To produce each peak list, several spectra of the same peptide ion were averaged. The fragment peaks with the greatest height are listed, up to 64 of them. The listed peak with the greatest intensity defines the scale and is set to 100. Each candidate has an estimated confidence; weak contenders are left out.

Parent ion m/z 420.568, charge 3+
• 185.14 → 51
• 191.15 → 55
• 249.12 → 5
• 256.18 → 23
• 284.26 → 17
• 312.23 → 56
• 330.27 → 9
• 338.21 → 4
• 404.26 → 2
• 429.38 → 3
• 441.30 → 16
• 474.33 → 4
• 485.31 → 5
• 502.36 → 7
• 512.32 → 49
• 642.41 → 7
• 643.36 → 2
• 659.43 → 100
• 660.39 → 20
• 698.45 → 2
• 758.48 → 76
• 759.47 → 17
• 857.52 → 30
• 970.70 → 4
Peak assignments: 312.23: y2 +HR | 441.30: y3 +E | 512.32: y4 +A | 659.43: y5 +F | 330.27: y5²⁺ | 758.48: y6 +V | 857.52: y7 +V | 429.38: y7²⁺ | 970.70: y8 +L | 502.36: b5 | 642.41: y5-NH3 | 191.15: a2 | 643.36: y5-NH3+i | 660.39: y5+i | 759.47: y6+i
Call: FAALVVFAEHR [almost certain]
Mods: none; Elemental formula: C60H90N16O14; Share of listed intensity explained: 80%

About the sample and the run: organism=Zea mays. Fragmentation used: HCD. The fragment scans are low resolution (about ±0.5 m/z).